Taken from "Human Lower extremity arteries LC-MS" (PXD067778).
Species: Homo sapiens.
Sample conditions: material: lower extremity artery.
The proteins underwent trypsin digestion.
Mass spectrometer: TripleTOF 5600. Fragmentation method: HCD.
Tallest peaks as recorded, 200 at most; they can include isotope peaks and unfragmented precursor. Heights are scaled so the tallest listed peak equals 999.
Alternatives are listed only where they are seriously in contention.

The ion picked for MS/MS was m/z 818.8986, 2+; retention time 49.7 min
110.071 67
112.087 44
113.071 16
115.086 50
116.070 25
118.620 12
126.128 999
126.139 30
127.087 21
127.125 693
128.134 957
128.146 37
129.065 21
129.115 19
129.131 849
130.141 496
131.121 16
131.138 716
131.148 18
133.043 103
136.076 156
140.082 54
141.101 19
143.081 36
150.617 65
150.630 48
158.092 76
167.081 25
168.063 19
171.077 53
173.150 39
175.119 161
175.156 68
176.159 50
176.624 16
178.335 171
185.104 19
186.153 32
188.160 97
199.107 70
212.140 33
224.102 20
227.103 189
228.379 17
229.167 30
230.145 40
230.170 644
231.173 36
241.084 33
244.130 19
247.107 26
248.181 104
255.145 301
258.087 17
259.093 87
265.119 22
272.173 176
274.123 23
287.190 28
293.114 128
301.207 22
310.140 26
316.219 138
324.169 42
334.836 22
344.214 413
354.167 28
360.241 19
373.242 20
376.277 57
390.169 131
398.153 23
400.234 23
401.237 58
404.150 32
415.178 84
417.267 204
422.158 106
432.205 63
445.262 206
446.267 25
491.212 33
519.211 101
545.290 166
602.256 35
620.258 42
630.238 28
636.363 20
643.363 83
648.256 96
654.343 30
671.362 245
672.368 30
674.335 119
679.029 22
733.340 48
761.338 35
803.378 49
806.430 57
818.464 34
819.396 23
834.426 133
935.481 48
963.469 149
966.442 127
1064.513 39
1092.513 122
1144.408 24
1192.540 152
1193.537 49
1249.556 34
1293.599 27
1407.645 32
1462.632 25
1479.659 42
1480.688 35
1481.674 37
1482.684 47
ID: (tmt)-NTPEYEELC(cam)PR
Confidence: near certain
PTMs: a TMT 6/10/11-plex tag on the N-terminus and carbamidomethylation on C9
Chemical formula: C67[13C]4H110N17[15N]O24S
Error: +3.7 ppm
Backbone bonds with an ion: 9 of 10
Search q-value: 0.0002
Source protein: Fibrillin-1 (FBN1, P35555)
Location: 1000-1010
Protein's organism: Homo sapiens
Precursor neutral mass: 1635.783 Da
Order not fixed by the main ion series: P3-E4
Labelled peaks: 112.087 imm. R-NH3 | 126.128 reporter | 127.125 reporter | 128.134 reporter | 129.115 imm. R | 129.131 reporter | 130.141 reporter | 131.138 reporter | 131.148 reporter | 133.043 imm. C(cam) | 136.076 imm. Y | 158.092 y_1-NH3 | 175.119 y_1 | 199.107 TP internal | 227.103 PE internal | 230.170 cleaved tag | 231.173 cleaved tag isotope | 241.084 EE-H2O internal | 255.145 y_2-NH3 | 259.093 EE internal | 265.119 EY-CO internal | 272.173 y_2 | 274.123 LC(cam) internal | 293.114 EY internal | 316.219 a_1 | 344.214 b_1 | 390.169 PEY internal | 404.150 EYE-H2O internal | 415.178 y_3-NH3 | 417.267 a_2 | 422.158 EYE internal | 432.205 y_3 | 445.262 b_2 | 446.267 b_2 isotope | 519.211 PEYE internal | 545.290 y_4 | 643.363 a_4 | 648.256 PEYEE internal | 671.362 b_4 | 672.368 b_4 isotope | 674.335 y_5 | 761.338 PEYEEL internal | 803.378 y_6 | 806.430 a_5 | 834.426 b_5 | 963.469 b_6 | 966.442 y_7 | 1064.513 a_7 | 1092.513 b_7 | 1192.540 y_9 | 1193.537 y_9 isotope | 1293.599 y_10